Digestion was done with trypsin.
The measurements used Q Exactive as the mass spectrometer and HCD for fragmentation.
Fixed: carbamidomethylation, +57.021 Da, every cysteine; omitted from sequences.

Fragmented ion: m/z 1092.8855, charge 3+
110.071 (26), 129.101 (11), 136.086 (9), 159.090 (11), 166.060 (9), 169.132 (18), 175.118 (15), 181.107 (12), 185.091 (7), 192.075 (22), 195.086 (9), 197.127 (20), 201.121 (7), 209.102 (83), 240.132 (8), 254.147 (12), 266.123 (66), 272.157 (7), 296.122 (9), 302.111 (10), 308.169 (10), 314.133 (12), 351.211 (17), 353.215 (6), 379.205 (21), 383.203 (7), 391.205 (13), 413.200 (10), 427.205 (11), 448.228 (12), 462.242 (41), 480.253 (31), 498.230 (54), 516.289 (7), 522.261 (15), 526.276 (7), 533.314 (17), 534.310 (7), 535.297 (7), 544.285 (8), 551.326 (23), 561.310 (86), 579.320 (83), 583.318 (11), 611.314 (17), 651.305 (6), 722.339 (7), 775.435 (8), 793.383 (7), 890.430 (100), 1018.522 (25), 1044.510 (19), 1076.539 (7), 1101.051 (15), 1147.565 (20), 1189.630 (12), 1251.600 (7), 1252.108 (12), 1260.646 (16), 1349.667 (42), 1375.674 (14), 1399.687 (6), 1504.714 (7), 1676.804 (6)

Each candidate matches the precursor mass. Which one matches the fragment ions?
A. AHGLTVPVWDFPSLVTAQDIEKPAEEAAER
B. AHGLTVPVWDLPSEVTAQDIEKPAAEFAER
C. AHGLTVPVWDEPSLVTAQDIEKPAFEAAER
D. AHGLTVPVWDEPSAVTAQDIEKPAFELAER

(B)
Series b and y, matched ions: 11 for A, 22 for B, 18 for C and 13 for D.

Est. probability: 99%
Fragment annotation: 175.118 (y1), 522.261 (y4), 651.305 (y5), 722.339 (y6), 793.383 (y7), 890.430 (y8), 1018.522 (y9), 1147.565 (y10), 1260.646 (y11), 1375.674 (y12), 1044.510 (y19(2+)), 1101.051 (y20(2+)), 1251.600 (y22(2+)), 1349.667 (y24(2+)), 209.102 (b2), 266.123 (b3), 379.205 (b4), 480.253 (b5), 579.320 (b6), 775.435 (b8), 1076.539 (b10), 1189.630 (b11), 462.242 (b5-H2O), 561.310 (b6-H2O), 181.107 (a2), 351.211 (a4), 551.326 (a6), 169.132 (internal-VP-CO), 185.091 (internal-PS), 195.086 (internal-HG), 197.127 (internal-VP), 201.121 (internal-TV), 240.132 (internal-PAA), 254.147 (internal-GLT-H2O), 272.157 (internal-GLT), 296.122 (internal-PSE-H2O), 302.111 (internal-WD), 308.169 (internal-HGL), 314.133 (internal-PSE), 383.203 (internal-PVW), 413.200 (internal-DLPS), 498.230 (internal-PVWD), 611.314 (internal-PVWDL), 110.071 (Imm-H), 159.090 (Imm-W), 1252.108 (y22(2+) iso1)